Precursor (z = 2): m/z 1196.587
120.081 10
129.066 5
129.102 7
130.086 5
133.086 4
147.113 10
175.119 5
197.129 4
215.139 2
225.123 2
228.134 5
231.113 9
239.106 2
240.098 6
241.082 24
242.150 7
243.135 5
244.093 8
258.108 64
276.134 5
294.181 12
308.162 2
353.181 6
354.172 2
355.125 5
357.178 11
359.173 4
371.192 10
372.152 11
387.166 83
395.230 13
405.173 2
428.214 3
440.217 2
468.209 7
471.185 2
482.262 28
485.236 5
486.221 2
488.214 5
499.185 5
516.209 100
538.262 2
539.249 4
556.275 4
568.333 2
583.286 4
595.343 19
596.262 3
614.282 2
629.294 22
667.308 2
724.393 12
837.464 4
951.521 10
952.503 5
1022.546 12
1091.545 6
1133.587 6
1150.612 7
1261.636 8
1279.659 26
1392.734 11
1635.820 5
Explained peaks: 147.11: y1 +K; 294.18: y2 +F; 395.23: y3 +T; 482.26: y4 +S; 595.34: y5 +L; 724.39: y6 +E; 837.46: y7 +L; 951.52: y8 +N; 1022.55: y9 +A; 1150.61: y10 +Q; 1279.66: y11 +E; 1392.73: y12 +I; 1635.82: y14 +DQ; 387.17: b3 +(pyro)-QFQ; 516.21: b4 +E; 629.29: b5 +L; 129.10: y1-H2O; 130.09: y1-NH3; 1133.59: y10-NH3; 1261.64: y11-H2O; 499.19: b4-NH3; 231.11: a2; 359.17: a3; 488.21: a4; 215.14: int. EL-CO; 225.12: int. EL-H2O; 228.13: int. NL; 240.10: int. QE-H2O; 242.15: int. LQ; 243.14: int. EL; 244.09: int. QD; 258.11: int. QE; 276.13: int. FQ; 353.18: int. QEL-H2O; 357.18: int. LQD; 371.19: int. QEL; 372.15: int. QDQ; 428.21: int. ANLE; 485.24: int. LQDQ; 486.22: int. ELQD; 120.08: Imm-F
Matches:
1) (pyro)-QFQELQDQIEQANLELSTFK, almost certain, 99%
Modified residues: cyclisation to pyroglutamate on the N-terminus
Molecular formula: C106H162N26O37
Calculated monoisotopic mass: 2391.1594 Da
Cleavages seen: 16 of 19

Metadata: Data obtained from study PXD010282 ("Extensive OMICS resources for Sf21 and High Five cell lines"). The study's record names Spodoptera frugiperda and Trichoplusia ni. Experimental condition: strain: Sf21; material: cells; extract: tryptic peptides, high pH reversed-phase prefractionated; method: MaxQuant Andromeda peak list, HCD FTMS. The digest was prepared with trypsin. Fragments with a clear isotope pattern were recalculated as singly charged ions.